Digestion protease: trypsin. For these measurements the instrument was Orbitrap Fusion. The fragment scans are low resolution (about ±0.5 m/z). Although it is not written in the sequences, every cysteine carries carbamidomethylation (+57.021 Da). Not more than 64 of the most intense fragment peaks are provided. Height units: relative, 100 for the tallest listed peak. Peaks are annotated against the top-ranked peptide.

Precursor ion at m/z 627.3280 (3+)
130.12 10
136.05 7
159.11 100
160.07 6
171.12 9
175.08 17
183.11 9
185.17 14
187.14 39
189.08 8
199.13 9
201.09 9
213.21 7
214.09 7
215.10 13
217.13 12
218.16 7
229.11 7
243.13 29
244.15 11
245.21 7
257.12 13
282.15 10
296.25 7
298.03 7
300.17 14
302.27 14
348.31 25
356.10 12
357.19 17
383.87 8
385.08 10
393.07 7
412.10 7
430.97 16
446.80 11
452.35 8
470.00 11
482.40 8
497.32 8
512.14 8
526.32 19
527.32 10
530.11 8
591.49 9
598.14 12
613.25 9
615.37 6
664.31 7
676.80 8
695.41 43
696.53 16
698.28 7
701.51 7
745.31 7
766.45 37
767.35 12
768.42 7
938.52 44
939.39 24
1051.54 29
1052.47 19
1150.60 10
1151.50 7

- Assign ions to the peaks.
  a2 at 159.11, y1 at 175.08, b2 at 187.14, y2-NH3 at 229.11, b3-H2O at 282.15, b3 at 300.17, y7(2+) at 348.31, b4 at 357.19, y10(2+) at 470.00, y5 at 497.32, y11(2+) at 526.32, y7 at 695.41, y7 iso1 at 696.53, y8 at 766.45, y8 iso1 at 767.35, y10 at 938.52, y10 iso1 at 939.39, y11 at 1051.54, y11 iso1 at 1052.47, y12 at 1150.60, y12 iso1 at 1151.50

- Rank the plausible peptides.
  - SVLGMLEVLGDAPTGHGAR (very strong, 99%)

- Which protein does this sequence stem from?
  Hemerythrin HHE cation binding region (MSMEI_6051, I7GAB3), residues 13 to 31.

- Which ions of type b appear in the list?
  b2, b3 and b4.

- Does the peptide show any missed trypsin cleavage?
  None were missed.

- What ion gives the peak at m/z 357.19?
  Peak m/z 357.19 -> b4: the first 4 residues (SVLG), charge 1+.